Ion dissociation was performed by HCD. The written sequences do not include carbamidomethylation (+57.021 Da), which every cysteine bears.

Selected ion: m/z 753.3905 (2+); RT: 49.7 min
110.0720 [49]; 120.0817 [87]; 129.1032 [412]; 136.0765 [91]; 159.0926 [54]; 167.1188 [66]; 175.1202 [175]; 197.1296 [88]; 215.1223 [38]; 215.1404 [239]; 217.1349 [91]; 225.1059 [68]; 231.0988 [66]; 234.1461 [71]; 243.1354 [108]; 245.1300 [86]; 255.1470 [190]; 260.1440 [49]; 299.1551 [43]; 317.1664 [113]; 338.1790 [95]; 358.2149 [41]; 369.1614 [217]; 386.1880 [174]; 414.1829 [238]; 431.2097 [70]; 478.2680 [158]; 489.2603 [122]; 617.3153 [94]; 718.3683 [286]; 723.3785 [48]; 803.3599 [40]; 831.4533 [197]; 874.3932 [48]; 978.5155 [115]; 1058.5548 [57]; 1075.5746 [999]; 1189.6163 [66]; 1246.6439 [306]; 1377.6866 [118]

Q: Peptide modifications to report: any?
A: No, none.

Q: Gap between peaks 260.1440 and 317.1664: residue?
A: Peak-to-peak difference 57.0224; matches glycine (G), residue mass 57.0215.

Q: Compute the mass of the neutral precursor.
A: 1504.766 Da, found by subtracting 1.00728 from the m/z and multiplying the difference by 2.

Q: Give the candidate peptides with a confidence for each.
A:
1. KMGNPFLTQWQR (99%)

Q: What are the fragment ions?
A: y8 = 1075.57, y10 = 1246.64, y5 = 718.37, int. LT = 215.14, b4-NH3 = 414.18, y6 = 831.45, y1 = 175.12, y3 = 489.26, y11 = 1377.69, y7 = 978.52, b3 = 317.17, y4 = 617.32, int. PF-CO = 217.13, int. LT-H2O = 197.13, imm F = 120.08, int. PF = 245.13, b4 = 431.21, y9 = 1189.62, y8-NH3 = 1058.55, imm W = 159.09, b2 = 260.14, b3-H2O = 299.16, int. PFL = 358.21

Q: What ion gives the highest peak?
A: That peak, m/z 1075.5746, is y8: the last 8 residues (PFLTQWQR), charge 1+.

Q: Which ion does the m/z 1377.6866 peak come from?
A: m/z: 1377.6866 | Ion: y11 | Description: the last 11 residues (MGNPFLTQWQR), charge 1+

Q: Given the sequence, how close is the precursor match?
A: A theoretical m/z of 753.3877 puts the error at +3.7 ppm.

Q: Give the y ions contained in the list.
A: y1, y3, y4, y5, y6, y7, y8, y9, y10 and y11.